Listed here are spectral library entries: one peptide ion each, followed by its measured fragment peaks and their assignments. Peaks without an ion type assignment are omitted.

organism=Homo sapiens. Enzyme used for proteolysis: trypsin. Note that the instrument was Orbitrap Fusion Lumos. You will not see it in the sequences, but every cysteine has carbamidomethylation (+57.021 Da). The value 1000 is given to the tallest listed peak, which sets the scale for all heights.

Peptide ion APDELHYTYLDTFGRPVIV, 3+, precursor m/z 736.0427
231.170	223 y2
455.211	195 b8-H2O++
464.211	114 b8++
526.253	105 b5
640.414	755 y6
663.312	293 b6
755.336	103 internal PDELHY
787.482	684 y7
826.377	244 b7
888.529	601 y8
909.406	140 b8-H2O
927.419	258 b8
938.957	104 b16++
979.467	160 b17-H2O++
979.968	462 b17-NH3++
985.548	147 y9-H2O
986.539	109 y9-NH3
988.483	230 b17++
988.980	367 b17++ iso1
1003.556	1000 y9
1072.472	201 b9-H2O
1090.481	395 b9
1116.642	277 y10
1318.609	151 b11
Reliability: 99%

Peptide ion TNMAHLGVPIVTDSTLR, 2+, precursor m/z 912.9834
175.119	167 y1
216.096	143 b2
476.284	264 y4
527.238	236 a5
555.237	397 b5
668.315	270 b6
725.337	257 b7
824.411	313 b8
1001.560	1000 y9
1157.652	850 y11
1270.746	413 y12
1407.782	187 y13
Reliability: 99%